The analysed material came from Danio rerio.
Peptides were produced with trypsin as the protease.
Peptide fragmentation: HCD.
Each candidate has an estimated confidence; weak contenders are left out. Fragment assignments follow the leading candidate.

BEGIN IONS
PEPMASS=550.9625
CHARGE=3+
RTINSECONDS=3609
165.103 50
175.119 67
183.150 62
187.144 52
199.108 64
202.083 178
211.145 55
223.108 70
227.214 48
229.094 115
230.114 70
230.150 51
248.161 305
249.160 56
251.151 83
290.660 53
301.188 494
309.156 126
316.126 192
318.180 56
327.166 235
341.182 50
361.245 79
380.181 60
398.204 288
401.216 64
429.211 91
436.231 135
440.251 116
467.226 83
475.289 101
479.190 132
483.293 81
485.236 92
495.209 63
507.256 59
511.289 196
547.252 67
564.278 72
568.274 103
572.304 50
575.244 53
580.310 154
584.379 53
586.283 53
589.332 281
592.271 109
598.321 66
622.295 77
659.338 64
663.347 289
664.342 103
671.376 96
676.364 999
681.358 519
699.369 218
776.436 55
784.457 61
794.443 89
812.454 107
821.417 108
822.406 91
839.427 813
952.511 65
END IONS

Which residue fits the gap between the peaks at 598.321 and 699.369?
Subtraction gives 101.048, which matches the residue mass of threonine (T) (101.048).

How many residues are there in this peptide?
Length: 15 residues.

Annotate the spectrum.
248.16,y2+
361.25,y3+
475.29,y4+
589.33,y5+
676.36,y6+
839.43,y7+
952.51,y8+
211.15,b2+
440.25,b4+
511.29,b5+
598.32,b6+
699.37,b7+
812.45,b8+
230.15,y2-H2O+
572.30,y5-NH3+
659.34,y6-NH3+
821.42,y7-H2O+
822.41,y7-NH3+
580.31,b6-H2O+
681.36,b7-H2O+
794.44,b8-H2O+
183.15,a2+
483.29,a5+
671.38,a7+
784.46,a8+
199.11,internal PT
202.08,internal SN
229.09,internal NN
230.11,internal TQ
309.16,internal PTQ-H2O
316.13,internal SNN
327.17,internal PTQ
398.20,internal PTQA
429.21,internal SNNI
479.19,internal YSNN
485.24,internal PTQAS
586.28,internal PTQAST

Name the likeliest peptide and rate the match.
LPTQASTLYSNNITK (confident, 99%)

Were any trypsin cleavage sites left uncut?
No, none.

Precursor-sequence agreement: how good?
A theoretical m/z of 550.9614 puts the error at +1.9 ppm.